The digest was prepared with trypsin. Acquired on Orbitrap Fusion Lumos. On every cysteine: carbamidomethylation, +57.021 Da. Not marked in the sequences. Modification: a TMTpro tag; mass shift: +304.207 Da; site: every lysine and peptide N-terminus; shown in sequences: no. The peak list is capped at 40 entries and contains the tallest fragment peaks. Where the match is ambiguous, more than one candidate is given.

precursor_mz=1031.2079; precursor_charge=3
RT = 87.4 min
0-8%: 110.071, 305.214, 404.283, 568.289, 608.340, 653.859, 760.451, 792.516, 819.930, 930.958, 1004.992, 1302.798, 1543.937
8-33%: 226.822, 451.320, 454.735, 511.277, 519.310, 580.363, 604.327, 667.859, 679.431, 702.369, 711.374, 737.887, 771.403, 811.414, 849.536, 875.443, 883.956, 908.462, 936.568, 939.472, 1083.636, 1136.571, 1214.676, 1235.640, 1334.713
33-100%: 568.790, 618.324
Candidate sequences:
* AMTYHLDVVSAEQQMFSGLVEK (secure, 99%)
Modified residues: only the fixed ones | Chemical formula: C125[13C]14H221N29[15N]4O41S2 | Theoretical neutral mass: 3090.6015 Da | Share of listed intensity explained: 84% | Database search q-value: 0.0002 | Order not shown by the fragments: A1-T3, A11-E12
Annotation:
110.071	immonium H
305.214	intact tag
451.320	y1
454.735	b5++
511.277	b6++
568.790	b7++
580.363	y2
608.340	b3
618.324	b8++
667.859	b9++
679.431	y3
702.369	b10-H2O++
711.374	b10++
737.887	b11-H2O++
771.403	b4
792.516	y4
811.414	b12++
849.536	y5
875.443	b13++
908.462	b5
930.958	b14-NH3++
936.568	y6
939.472	b14++
1004.992	b15++
1083.636	y7
1136.571	b7
1214.676	y8
1235.640	b8
1334.713	b9